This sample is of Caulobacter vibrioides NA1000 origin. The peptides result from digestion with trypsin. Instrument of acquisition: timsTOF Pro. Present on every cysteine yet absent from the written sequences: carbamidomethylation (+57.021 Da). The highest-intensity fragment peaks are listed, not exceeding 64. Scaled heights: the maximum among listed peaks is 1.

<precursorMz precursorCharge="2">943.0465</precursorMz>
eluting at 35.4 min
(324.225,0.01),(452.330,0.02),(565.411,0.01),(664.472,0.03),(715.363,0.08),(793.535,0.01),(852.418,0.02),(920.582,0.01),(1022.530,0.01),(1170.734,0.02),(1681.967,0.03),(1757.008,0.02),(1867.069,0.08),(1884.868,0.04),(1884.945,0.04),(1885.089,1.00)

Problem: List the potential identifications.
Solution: KPLLLVQAGIHPGEIDGK
Match probability: 99%
Close rivals: none close

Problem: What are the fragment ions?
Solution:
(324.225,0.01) [unassigned],(452.330,0.02) [b4],(565.411,0.01) [b5],(664.472,0.03) [b6],(715.363,0.08) [y7],(793.535,0.01) [unassigned],(852.418,0.02) [y8],(920.582,0.01) [b9],(1022.530,0.01) [y10],(1170.734,0.02) [b11],(1681.967,0.03) [b16],(1757.008,0.02) [y17],(1867.069,0.08) [unassigned],(1884.868,0.04) [unassigned],(1884.945,0.04) [unassigned],(1885.089,1.00) [precursor]